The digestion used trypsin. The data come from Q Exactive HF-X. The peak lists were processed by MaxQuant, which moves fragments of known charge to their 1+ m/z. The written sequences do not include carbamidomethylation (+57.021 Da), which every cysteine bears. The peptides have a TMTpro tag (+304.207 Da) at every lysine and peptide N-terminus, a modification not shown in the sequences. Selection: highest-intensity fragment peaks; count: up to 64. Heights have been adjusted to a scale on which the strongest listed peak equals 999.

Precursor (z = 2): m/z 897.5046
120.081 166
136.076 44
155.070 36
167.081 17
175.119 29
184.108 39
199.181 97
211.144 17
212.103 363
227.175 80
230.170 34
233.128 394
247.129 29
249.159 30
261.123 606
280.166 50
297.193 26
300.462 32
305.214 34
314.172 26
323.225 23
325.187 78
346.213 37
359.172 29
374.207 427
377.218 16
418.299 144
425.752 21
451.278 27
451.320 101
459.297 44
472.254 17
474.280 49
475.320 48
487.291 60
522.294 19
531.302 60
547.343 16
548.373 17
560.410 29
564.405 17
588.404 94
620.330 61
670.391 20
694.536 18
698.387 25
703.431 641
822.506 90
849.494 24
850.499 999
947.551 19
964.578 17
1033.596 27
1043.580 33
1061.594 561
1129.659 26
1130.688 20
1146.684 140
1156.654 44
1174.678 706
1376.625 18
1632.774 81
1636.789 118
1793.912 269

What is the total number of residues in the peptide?
13 residues.

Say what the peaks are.
247.129 (y2), 620.330 (y5), 418.299 (b1), 475.320 (b2), 588.404 (b3), 703.431 (b4), 850.499 (b5), 947.551 (b6), 1061.594 (b7), 1174.678 (b8), 1043.580 (b7-H2O), 560.410 (a3), 822.506 (a5), 1033.596 (a7), 1146.684 (a8), 184.108 (internal-PN-CO), 199.181 (internal-LI-CO), 211.144 (internal-LP), 212.103 (internal-PN), 227.175 (internal-LI), 233.128 (internal-PY-CO), 261.123 (internal-PY), 325.187 (internal-PNL), 359.172 (internal-FPN), 374.207 (internal-LPY), 472.254 (internal-FPNL), 487.291 (internal-LPYL), 698.387 (internal-PNLPYL), 120.081 (imm F), 136.076 (imm Y), 305.214 (cleaved tag)

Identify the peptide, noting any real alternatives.
LGLDFPNLPYLID
Assignment confidence: 99%

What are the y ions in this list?
y2 and y5.